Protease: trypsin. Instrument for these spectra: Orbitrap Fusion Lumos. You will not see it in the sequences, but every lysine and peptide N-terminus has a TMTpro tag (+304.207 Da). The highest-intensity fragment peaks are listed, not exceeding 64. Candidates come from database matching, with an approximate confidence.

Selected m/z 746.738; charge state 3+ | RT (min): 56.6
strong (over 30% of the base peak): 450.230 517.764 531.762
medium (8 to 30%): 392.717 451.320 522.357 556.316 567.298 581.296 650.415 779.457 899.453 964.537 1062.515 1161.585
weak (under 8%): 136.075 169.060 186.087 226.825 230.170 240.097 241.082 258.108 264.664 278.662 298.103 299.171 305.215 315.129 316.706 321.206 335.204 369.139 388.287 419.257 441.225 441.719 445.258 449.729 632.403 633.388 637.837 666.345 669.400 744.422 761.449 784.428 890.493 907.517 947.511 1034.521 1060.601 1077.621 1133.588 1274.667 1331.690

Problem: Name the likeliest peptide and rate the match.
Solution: NHLDDYVIGQEQAK
Assignment confidence: very strong, 99%

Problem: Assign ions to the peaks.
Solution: y1 (451.320), y2 (522.357), y3 (650.415), y4 (779.457), y5 (907.517), y6 (964.537), y7 (1077.621), b1 (419.257), b2 (556.316), b2^2 (278.662), b3 (669.400), b3^2 (335.204), b4 (784.428), b4^2 (392.717), b5 (899.453), b5^2 (450.230), b6 (1062.515), b6^2 (531.762), b7 (1161.585), b7^2 (581.296), b8 (1274.667), b8^2 (637.837), b9 (1331.690), b9^2 (666.345), y3-H2O (632.403), y3-NH3 (633.388), y4-H2O (761.449), y5-NH3 (890.493), y5-H2O^2 (445.258), y6-NH3 (947.511), y7-NH3 (1060.601), b5-H2O^2 (441.225), b5-NH3^2 (441.719), a6 (1034.521), a7 (1133.588), int(GQ) (186.087), int(QE-H2O) (240.097), int(QE) (258.108), int(IGQ) (299.171), int(GQE) (315.129), Imm-Y (136.075), intact tag (305.215)